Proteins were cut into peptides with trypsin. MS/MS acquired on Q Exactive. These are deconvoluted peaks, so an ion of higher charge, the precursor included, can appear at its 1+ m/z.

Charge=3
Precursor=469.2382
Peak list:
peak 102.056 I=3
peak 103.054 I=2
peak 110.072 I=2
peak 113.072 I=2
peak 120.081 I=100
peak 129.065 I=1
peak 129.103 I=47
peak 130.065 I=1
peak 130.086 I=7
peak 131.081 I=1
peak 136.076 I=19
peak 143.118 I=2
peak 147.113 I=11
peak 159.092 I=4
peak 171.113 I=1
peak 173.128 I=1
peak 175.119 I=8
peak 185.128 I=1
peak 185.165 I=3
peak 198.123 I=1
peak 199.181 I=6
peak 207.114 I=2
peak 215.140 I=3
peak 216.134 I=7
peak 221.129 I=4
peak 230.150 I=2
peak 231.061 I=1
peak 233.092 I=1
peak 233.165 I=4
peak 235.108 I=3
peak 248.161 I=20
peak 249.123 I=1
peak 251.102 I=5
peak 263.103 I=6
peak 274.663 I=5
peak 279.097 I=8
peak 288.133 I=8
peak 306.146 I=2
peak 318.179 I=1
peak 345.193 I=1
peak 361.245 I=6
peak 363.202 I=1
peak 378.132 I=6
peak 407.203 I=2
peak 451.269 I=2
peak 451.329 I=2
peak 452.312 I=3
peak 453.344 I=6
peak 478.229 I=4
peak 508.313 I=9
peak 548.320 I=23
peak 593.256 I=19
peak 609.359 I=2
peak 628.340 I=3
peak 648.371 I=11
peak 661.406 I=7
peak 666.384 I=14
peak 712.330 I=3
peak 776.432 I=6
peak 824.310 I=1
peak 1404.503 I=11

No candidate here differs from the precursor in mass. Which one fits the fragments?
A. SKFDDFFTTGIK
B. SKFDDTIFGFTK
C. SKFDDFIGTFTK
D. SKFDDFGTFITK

The answer is SKFDDFGTFITK, option D.

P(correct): 0.99
Peak assignments:
120.081: imm F
129.103: y1-H2O
130.086: y1-NH3
147.113: y1
198.123: b2-H2O
215.140: internal IT
216.134: b2
221.129: internal TF-CO
230.150: y2-H2O
231.061: internal DD
235.108: internal FD-CO
248.161: y2
249.123: internal TF
263.103: internal FD
288.133: internal FGT-H2O
306.146: internal FGT
345.193: b3-H2O
361.245: y3
363.202: b3
378.132: internal FDD
478.229: b4
508.313: y4
593.256: b5
609.359: y5
648.371: y6-H2O
666.384: y6